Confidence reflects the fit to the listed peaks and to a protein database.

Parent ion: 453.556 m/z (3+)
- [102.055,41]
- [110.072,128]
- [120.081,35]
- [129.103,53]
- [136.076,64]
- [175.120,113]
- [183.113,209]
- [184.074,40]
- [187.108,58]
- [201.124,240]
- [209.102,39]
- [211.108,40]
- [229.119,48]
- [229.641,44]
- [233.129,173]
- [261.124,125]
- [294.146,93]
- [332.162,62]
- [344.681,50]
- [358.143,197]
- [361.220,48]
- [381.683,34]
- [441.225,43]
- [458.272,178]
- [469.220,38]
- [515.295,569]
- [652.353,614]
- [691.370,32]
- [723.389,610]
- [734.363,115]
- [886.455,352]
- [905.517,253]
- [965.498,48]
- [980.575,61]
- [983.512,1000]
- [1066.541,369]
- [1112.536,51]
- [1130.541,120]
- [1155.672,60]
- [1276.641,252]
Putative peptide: EVM[+15.9949]PYAHGPSVR (confident, 99%)
Modified residues: oxidation on M3
Chemical formula: C59H91N17O18S
Calculated mass: 1357.6449 Da
Explained intensity: 80%
Cleavages seen: 9 of 11
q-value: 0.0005
Precursor neutral mass: 1357.646 Da
Matched peaks: a1 (102.055), immonium H (110.072), immonium Y (136.076), y1 (175.120), SV internal (187.108), a2 (201.124), AH internal (209.102), b2-H2O (211.108), b2 (229.119), y4++ (229.641), PY-CO internal (233.129), PY internal (261.124), PYA internal (332.162), b3-H2O (358.143), y3 (361.220), y4 (458.272), PYAH internal (469.220), y5 (515.295), y6 (652.353), y7 (723.389), y8 (886.455), y9-H2O (965.498), y9 (983.512), y10-CH4SO (1066.541), y10-H2O (1112.536), y10 (1130.541)

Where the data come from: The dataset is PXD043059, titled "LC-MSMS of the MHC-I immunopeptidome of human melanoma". The sample was sourced from Homo sapiens. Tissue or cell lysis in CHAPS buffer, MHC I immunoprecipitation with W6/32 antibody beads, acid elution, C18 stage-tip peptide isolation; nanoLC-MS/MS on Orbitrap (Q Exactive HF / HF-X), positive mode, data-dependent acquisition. Sample conditions: extract: MHC class I immunoprecipitated peptides. These are peptides measured without any protease digest.